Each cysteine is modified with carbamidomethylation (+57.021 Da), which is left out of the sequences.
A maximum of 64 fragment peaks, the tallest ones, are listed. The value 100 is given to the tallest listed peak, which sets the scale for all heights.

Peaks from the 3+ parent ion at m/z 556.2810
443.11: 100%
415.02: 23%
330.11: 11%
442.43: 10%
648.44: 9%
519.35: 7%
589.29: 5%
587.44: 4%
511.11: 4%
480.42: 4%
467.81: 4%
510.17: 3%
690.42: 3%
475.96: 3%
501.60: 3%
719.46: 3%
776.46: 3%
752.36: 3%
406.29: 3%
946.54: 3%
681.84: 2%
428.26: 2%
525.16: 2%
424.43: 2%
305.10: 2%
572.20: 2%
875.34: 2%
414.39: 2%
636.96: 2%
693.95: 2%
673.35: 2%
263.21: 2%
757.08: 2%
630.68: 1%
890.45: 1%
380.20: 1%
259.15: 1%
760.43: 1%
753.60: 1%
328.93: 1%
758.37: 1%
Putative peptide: FN(deam)NVLTSNGAEITGTK, probability 75%; else FNN(deam)VLTSNGAEITGTK, probability 25%
Assignments, taking the likeliest candidate: y3 305.10; y4 406.29; y10-H2O(2+) 480.42; y5 519.35; y12-H2O(2+) 587.44; b5 589.29; y6 648.44; b13(2+) 681.84; b6 690.42; y7 719.46; y8 776.46

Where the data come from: Biological source: Bacillus subtilis subsp. subtilis str. 168. The study looks for new ribosome rescue factors in Bacillus subtilis and identifies YlmH as a ribosome-associated quality control factor. Proteomics of anti-FLAG pull-downs (YlmH-FLAG, other tagged proteins and an untagged control) confirmed that YlmH co-purifies with 50S ribosomal subunit proteins. Sample conditions: strain: 168; material: cells; medium: LB; extract: anti-FLAG affinity pull-down, in-gel tryptic digest. Cleaved with trypsin. Instrument used: Q Exactive Plus. Low-resolution MS/MS; allow 0.5 m/z on fragment masses.